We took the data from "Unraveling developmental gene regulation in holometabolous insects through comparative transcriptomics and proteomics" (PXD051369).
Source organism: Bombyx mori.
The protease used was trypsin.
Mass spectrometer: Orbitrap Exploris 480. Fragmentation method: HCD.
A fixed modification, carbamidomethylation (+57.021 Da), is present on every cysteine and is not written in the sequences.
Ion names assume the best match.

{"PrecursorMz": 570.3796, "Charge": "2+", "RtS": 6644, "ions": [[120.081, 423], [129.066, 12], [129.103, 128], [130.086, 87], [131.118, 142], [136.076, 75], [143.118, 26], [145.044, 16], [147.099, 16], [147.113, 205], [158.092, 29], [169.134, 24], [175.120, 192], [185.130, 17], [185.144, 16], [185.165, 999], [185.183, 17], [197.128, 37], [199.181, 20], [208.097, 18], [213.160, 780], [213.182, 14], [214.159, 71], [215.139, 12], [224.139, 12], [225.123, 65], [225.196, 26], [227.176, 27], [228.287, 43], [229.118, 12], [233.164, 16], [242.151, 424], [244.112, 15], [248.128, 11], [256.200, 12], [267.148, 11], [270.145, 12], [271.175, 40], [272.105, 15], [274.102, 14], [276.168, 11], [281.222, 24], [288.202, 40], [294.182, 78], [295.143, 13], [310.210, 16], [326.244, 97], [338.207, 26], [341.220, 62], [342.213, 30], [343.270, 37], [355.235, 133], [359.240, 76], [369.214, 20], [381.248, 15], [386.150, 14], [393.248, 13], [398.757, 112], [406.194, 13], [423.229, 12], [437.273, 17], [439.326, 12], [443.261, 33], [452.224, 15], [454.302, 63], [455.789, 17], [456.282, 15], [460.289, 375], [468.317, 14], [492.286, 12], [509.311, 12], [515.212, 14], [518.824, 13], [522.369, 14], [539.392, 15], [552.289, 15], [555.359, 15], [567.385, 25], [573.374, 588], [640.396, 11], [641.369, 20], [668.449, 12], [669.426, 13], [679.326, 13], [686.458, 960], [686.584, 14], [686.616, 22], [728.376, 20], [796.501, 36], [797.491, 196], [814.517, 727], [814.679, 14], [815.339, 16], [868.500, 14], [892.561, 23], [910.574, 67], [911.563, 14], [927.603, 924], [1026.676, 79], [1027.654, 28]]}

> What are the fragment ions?
175.12 is y1; 288.20 is y2; 359.24 is y3; 460.29 is y4; 573.37 is y5; 686.46 is y6; 814.52 is y7; 927.60 is y8; 1026.68 is y9; 213.16 is b2; 326.24 is b3; 454.30 is b4; 567.39 is b5; 158.09 is y1-NH3; 271.18 is y2-NH3; 342.21 is y3-NH3; 443.26 is y4-NH3; 555.36 is y5-H2O; 668.45 is y6-H2O; 669.43 is y6-NH3; 796.50 is y7-H2O; 797.49 is y7-NH3; 398.76 is y7-H2O^2; 910.57 is y8-NH3; 455.79 is y8-NH3^2; 437.27 is b4-NH3; 185.17 is a2; 539.39 is a5; 185.13 is int AL; 197.13 is int IT-H2O; 199.18 is int LI-CO; 215.14 is int IT; 227.18 is int LI; 242.15 is int LQ; 341.22 is int VLQ; 355.24 is int LQL; 456.28 is int QLIT; 468.32 is int LQLI

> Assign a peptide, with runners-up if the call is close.
- LVLQLITALR	99%

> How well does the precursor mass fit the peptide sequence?
Since the calculated m/z is 570.3792, the error works out to +0.8 ppm.

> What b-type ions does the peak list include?
b2, b3, b4 and b5.

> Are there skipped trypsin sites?
Zero missed sites.